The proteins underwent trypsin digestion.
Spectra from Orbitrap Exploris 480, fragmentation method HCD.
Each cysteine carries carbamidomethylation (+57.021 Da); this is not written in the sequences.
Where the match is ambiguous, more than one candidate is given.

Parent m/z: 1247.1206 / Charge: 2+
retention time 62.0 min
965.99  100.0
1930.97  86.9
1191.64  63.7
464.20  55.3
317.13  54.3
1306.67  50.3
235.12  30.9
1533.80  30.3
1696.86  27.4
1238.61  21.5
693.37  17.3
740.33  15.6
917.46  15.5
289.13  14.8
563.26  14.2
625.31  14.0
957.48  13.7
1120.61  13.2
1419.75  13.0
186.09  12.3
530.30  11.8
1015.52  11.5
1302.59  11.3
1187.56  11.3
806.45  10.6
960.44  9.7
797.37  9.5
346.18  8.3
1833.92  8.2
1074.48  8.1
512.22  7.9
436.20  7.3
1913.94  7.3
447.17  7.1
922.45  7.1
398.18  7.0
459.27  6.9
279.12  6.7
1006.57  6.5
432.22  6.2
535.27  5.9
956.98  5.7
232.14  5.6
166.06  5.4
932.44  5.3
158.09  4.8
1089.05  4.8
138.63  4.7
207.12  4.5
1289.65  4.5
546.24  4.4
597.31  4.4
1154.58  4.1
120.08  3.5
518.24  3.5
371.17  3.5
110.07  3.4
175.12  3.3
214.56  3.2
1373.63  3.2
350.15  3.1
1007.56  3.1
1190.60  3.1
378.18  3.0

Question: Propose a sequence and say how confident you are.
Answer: NAMFVPHYNLN(+0.98)ANSIIYALNGR (secure)

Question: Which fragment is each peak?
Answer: 110.07 immonium H; 120.08 immonium F; 158.09 a2; 175.12 y1; 186.09 b2; 207.12 PH-CO internal; 232.14 y2; 235.12 PH internal; 279.12 MF internal; 289.13 a3; 317.13 b3; 346.18 y3; 350.15 AMF internal; 378.18 MFV internal; 398.18 PHY internal; 436.20 a4; 447.17 b4-NH3; 459.27 y4; 464.20 b4; 512.22 PHYN internal; 530.30 y5; 535.27 a5; 546.24 b5-NH3; 563.26 b5; 625.31 PHYNL internal; 693.37 y6; 740.33 PHYNLN(+0.98) internal; 797.37 b7; 806.45 y7; 917.46 y16++; 932.44 a8; 956.98 y17-H2O++; 957.48 y17-NH3++; 960.44 b8; 965.99 y17++; 1006.57 y9; 1015.52 y18++; 1074.48 b9; 1089.05 y19++; 1120.61 y10; 1154.58 y20++; 1187.56 b10; 1191.64 y11; 1238.61 precursor-NH3++; 1289.65 y12-NH3; 1302.59 b11; 1306.67 y12; 1373.63 b12; 1419.75 y13; 1533.80 y14; 1696.86 y15; 1833.92 y16; 1913.94 y17-NH3; 1930.97 y17

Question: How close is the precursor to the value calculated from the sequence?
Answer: Error -0.2 ppm vs. calculated m/z 1247.1208.

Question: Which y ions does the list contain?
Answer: y1, y2, y3, y4, y5, y6, y7, y9, y10, y11, y12, y13, y14, y15, y16, y17, y18, y19 and y20.

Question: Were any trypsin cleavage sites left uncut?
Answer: There are none.